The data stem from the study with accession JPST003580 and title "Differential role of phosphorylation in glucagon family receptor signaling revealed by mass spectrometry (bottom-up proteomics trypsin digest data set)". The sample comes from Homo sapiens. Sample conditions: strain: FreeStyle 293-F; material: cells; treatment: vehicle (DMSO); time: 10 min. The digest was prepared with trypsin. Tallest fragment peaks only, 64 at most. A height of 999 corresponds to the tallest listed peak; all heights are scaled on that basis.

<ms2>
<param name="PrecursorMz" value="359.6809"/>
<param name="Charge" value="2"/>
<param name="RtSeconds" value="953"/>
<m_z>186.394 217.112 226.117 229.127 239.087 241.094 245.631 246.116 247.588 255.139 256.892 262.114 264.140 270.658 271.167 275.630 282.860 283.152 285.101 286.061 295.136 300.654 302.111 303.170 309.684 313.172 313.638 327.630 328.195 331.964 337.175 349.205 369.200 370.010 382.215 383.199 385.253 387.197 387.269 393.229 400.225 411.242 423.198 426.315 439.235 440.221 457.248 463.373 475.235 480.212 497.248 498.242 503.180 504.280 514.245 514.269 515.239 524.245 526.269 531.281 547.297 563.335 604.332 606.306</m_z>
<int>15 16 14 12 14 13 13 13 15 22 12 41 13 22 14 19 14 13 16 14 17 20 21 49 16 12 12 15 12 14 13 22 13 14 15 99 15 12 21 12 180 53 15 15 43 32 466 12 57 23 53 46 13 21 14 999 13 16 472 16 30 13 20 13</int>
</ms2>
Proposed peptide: (cam)-FGGPGAR [0.80]
Peak identities:
  303.170 y3
  400.225 y4
  457.248 y5
  229.127 y5++
  514.269 y6
  262.114 b2
  382.215 y4-H2O
  383.199 y4-NH3
  440.221 y5-NH3
  497.248 y6-NH3
  226.117 internal PGA